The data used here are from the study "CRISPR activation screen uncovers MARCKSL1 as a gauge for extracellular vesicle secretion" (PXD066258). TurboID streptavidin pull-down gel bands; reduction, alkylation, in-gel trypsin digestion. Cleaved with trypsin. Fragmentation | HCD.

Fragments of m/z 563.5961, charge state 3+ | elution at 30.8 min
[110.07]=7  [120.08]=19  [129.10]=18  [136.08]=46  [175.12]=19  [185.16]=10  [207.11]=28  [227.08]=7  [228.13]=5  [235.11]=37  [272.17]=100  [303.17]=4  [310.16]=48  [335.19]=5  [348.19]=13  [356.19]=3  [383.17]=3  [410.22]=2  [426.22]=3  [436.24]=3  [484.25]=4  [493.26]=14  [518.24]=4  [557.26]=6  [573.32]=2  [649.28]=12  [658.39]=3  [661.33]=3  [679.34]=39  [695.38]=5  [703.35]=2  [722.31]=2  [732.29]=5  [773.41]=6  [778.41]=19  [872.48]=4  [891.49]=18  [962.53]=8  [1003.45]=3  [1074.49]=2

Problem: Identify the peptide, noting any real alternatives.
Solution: LNQQMAK[+226.0776]MMDPR
Assignment confidence: 0.90
Competing matches: none

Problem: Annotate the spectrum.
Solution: 175.12 y(1), 272.17 y(2), 518.24 y(4), 649.28 y(5), 1003.45 y(6), 1074.49 y(7), 228.13 b(2), 356.19 b(3), 484.25 b(4), 722.31 y(10)-H2O++, 557.26 int. MAK[+226.0776], 732.29 int. K[+226.0776]MMD

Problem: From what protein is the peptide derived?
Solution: Signal recognition particle subunit SRP54 (SRP54, P61011), residues 458 to 469.

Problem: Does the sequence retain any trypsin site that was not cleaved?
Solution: None were missed.

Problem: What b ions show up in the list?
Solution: b2, b3 and b4.

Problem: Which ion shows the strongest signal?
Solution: What appears at m/z 272.17 is y(2), namely the last 2 residues (PR), charge 1+.